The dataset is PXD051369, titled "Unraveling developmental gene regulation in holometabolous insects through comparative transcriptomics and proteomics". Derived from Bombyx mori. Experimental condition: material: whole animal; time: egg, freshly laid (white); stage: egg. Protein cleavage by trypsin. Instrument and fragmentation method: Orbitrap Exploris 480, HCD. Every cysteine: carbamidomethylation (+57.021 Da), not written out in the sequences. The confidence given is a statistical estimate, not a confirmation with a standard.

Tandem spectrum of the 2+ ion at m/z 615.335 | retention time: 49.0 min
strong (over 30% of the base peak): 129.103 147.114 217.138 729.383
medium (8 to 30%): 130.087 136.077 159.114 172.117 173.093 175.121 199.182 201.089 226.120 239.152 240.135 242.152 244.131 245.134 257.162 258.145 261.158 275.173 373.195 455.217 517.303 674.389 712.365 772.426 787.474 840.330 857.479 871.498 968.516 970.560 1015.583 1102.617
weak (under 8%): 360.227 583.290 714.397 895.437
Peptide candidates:
1. MLQKPDLEQK	99%
Elemental formula: C53H92N14O17S
Calculated monoisotopic mass: 1228.6486 Da
Bonds covered: 6 of 9
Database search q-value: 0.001
Species: Bombyx mori
Cleavage: one end was not made by the enzyme
Residues whose order the peaks leave open: M1-L2, P5-D6, L7-E8
Fragment annotation: 129.103 (y1-H2O), 130.087 (y1-NH3), 147.114 (y1), 217.138 (a2), 245.134 (b2), 257.162 (y2-H2O), 258.145 (y2-NH3), 275.173 (y2), 373.195 (b3), 455.217 (internal-PDLE), 517.303 (y4), 729.383 (y6), 857.479 (y7), 968.516 (y8-NH3)